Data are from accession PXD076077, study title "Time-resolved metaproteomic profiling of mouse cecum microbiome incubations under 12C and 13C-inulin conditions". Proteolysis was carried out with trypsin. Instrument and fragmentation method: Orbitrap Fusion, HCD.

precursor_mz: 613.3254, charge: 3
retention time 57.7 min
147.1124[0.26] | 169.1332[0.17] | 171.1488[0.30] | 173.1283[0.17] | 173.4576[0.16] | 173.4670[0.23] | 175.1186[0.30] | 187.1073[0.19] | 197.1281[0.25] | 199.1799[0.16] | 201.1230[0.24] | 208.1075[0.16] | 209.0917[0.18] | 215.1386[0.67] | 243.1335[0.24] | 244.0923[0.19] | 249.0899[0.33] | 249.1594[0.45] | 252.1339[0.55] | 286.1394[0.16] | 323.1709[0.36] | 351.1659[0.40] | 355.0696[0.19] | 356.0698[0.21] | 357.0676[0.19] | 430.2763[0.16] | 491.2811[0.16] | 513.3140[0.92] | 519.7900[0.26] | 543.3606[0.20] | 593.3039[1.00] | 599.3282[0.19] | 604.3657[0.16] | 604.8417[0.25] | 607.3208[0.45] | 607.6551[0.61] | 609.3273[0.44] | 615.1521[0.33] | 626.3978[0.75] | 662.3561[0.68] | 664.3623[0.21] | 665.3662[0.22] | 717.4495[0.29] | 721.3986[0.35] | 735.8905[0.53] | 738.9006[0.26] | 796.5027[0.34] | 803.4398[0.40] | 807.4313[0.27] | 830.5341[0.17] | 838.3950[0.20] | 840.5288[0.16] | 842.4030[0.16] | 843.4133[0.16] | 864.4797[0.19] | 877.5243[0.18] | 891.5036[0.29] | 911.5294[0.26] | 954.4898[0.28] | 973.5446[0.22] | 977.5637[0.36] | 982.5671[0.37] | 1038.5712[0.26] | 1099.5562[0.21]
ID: QPAAFN[+0.9840]GIFGIKPTYGR [0.99]
Chemical formula: C86H128N22O23
Theoretical neutral mass: 1836.9523 Da
Mass error: +1.1 ppm
Share of listed intensity explained: 31%
Measured neutral mass: 1836.954 Da
Residues the ladder does not order: Q1-A4, G7-I8, G10-I11, P13-G16
Matched peaks:
147.1124[0.26] "n/a" | 169.1332[0.17] "n/a" | 171.1488[0.30] "n/a" | 173.1283[0.17] "n/a" | 173.4576[0.16] "n/a" | 173.4670[0.23] "n/a" | 175.1186[0.30] "y1" | 187.1073[0.19] "n/a" | 197.1281[0.25] "n/a" | 199.1799[0.16] "n/a" | 201.1230[0.24] "n/a" | 208.1075[0.16] "b2-H2O" | 209.0917[0.18] "b2-NH3" | 215.1386[0.67] "n/a" | 243.1335[0.24] "n/a" | 244.0923[0.19] "n/a" | 249.0899[0.33] "n/a" | 249.1594[0.45] "n/a" | 252.1339[0.55] "n/a" | 286.1394[0.16] "internal N[+0.9840]GI" | 323.1709[0.36] "n/a" | 351.1659[0.40] "b4-NH3" | 355.0696[0.19] "n/a" | 356.0698[0.21] "n/a" | 357.0676[0.19] "n/a" | 430.2763[0.16] "n/a" | 491.2811[0.16] "n/a" | 513.3140[0.92] "n/a" | 519.7900[0.26] "y9 2+" | 543.3606[0.20] "n/a" | 593.3039[1.00] "y5" | 599.3282[0.19] "n/a" | 604.3657[0.16] "n/a" | 604.8417[0.25] "y11 2+" | 607.3208[0.45] "precursor-H2O 3+" | 607.6551[0.61] "precursor-H2O 3+ isotope" | 609.3273[0.44] "n/a" | 615.1521[0.33] "n/a" | 626.3978[0.75] "n/a" | 662.3561[0.68] "y12 2+" | 664.3623[0.21] "n/a" | 665.3662[0.22] "n/a" | 717.4495[0.29] "n/a" | 721.3986[0.35] "y6" | 735.8905[0.53] "y13 2+" | 738.9006[0.26] "n/a" | 796.5027[0.34] "n/a" | 803.4398[0.40] "n/a" | 807.4313[0.27] "n/a" | 830.5341[0.17] "n/a" | 838.3950[0.20] "n/a" | 840.5288[0.16] "n/a" | 842.4030[0.16] "n/a" | 843.4133[0.16] "n/a" | 864.4797[0.19] "n/a" | 877.5243[0.18] "n/a" | 891.5036[0.29] "y8" | 911.5294[0.26] "n/a" | 954.4898[0.28] "n/a" | 973.5446[0.22] "n/a" | 977.5637[0.36] "n/a" | 982.5671[0.37] "n/a" | 1038.5712[0.26] "y9" | 1099.5562[0.21] "b11-H2O"